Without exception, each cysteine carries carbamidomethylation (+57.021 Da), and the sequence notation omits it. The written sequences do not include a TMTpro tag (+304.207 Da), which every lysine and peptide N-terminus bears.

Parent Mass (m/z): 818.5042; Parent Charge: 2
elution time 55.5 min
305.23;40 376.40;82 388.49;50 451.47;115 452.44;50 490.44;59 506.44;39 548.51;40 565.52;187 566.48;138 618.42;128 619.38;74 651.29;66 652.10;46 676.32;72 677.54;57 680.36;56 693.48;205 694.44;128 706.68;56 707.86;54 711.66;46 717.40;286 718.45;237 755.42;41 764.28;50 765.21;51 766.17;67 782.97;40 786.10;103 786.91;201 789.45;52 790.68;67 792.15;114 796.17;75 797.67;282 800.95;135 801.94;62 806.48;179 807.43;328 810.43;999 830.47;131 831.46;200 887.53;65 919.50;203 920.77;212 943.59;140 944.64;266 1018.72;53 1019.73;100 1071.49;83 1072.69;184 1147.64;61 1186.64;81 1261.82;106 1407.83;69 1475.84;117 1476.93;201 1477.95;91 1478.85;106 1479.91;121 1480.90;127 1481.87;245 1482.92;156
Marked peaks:
ion	m/z
y3	693.48
y4	806.48
y5	919.50
y6	1018.72
b1	376.40
b2	490.44
b3	618.42
b4	717.40
b5	830.47
b6	943.59
b7	1071.49
y3-NH3	676.32
y4-NH3	789.45
precursor-NH3++	810.43
Sequence: ANQVLLQNK
Assignment confidence: secure, 99%
PTMs: only the fixed ones
Theoretical neutral mass: 1634.9965 Da
Precursor error: -1.6 ppm
Intensity explained: 32%
Backbone bonds with an ion: 7 of 8
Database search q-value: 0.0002
Taxon: Homo sapiens
Measured neutral mass: 1634.994 Da
Residues the ladder does not order: N8-K9

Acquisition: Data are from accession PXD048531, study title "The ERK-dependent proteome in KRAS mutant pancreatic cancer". The sample material stems from Homo sapiens. Sample details: material: cultured cells; health: pancreatic ductal adenocarcinoma (KRAS mutant); extract: total peptides (global proteome); multiplexed conditions: SCH772984 1 uM vs vehicle (DMSO), 1 h and 24 h; fraction: 16. Digest: trypsin. Spectra from Orbitrap Fusion Lumos, fragmentation method CID. Expect fragment mass errors of up to 0.5 m/z.